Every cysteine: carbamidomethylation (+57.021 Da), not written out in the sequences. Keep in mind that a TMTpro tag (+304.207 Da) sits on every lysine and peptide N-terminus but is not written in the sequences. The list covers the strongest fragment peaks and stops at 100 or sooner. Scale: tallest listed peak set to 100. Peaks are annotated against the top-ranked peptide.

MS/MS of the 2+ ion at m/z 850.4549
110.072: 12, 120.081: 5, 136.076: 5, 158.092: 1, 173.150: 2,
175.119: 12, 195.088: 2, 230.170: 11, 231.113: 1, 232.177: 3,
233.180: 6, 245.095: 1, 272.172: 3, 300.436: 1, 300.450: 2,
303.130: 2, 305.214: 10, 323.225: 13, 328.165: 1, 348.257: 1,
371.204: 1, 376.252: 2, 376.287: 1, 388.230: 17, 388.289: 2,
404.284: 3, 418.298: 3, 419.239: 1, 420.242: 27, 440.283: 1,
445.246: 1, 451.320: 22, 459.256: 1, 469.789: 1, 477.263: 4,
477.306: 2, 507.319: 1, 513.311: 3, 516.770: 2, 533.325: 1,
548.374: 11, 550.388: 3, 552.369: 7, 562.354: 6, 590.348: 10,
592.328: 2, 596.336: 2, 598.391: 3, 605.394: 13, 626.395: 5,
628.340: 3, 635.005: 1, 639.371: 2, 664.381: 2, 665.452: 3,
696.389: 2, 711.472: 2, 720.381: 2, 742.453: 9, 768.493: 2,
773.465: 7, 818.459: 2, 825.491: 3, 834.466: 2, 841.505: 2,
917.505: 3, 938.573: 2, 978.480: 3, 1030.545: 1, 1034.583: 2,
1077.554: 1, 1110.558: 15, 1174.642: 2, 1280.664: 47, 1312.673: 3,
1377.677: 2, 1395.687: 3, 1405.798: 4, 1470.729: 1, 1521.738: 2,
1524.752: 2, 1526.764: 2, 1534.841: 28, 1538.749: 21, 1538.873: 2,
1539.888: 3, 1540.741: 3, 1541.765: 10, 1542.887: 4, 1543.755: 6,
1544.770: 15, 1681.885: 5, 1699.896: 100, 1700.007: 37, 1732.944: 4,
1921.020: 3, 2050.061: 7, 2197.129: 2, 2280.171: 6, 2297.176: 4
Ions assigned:
y1 +R: 175.119
y3 +NV: 388.230
y9: 1110.558
y11 +GI: 1280.664
b1 +N[+0.9840]: 420.242
b2 +G: 477.263
b3 +I: 590.348
b5 +PF: 834.466
b7 +TV: 1034.583
b9 +YD: 1312.673
y1-NH3: 158.092
y3-NH3: 371.204
b2-H2O: 459.256
b6-H2O: 917.505
a3: 562.354
precursor: 1699.896
int PFTV: 445.246
F immonium: 120.081
Y immonium: 136.076
whole tag: 305.214
Hits:
* N[+0.9840]GIPFTVYDNVR (0.99)
Molecular formula: C71[13C]7H119N17[15N]2O23; Matched intensity: 42%; Bond coverage: 7 of 11; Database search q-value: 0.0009; Protein match: Hydroxyacid-oxoacid transhydrogenase, mitochondrial (ADHFE1, Q8IWW8); Location: 100-111; Species: Homo sapiens

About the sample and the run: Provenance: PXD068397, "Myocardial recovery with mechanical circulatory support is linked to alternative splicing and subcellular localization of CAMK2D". Species sampled: Homo sapiens. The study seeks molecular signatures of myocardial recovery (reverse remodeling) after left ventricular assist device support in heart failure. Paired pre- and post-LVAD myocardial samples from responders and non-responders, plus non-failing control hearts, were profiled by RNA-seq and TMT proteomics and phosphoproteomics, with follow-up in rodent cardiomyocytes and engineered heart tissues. Cleaved with trypsin. Instrument used: Q Exactive HF-X. Processing: isotope clusters collapsed and converted to charge 1; other peaks left as measured.